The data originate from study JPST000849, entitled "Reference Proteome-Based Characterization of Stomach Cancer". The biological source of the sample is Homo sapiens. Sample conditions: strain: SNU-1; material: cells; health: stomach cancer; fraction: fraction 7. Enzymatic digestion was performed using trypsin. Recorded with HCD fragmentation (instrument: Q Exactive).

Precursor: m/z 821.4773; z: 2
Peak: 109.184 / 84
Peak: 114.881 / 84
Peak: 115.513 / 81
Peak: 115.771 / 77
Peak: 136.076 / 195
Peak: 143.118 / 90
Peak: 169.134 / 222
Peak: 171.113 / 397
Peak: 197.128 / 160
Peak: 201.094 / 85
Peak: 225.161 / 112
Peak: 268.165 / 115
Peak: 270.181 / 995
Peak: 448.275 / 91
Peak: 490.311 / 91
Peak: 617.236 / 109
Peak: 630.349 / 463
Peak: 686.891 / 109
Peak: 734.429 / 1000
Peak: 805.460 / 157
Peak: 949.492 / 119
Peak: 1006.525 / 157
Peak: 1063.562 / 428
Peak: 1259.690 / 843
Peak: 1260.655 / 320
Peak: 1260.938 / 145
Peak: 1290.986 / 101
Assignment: GLVLPVGGGSAPGPLQSK[Label:13C(6)15N(2)]
Conf.: fairly confident
Modifications: a heavy SILAC label on K18
Chemical formula: C67[13C]6H124N18[15N]2O22
Calculated monoisotopic mass: 1640.9341 Da
Mass error: +3.6 ppm
Matched intensity: 75%
Bond coverage: 7 of 17
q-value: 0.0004
Taxon: Homo sapiens
Measured neutral mass: 1640.940 Da
Order taken from the database: G1-L2, P5-V6, G8-S10, P12-K18
Assignments: y7 = 734.429, b3 = 270.181, y14 = 1259.690, y14 2+ = 630.349, y12 = 1063.562, b2 = 171.113, internal-PV-CO = 169.134, internal-PV = 197.128, y8 = 805.460, y11 = 1006.525, internal-GPL = 268.165, y15 2+ = 686.891, a2 = 143.118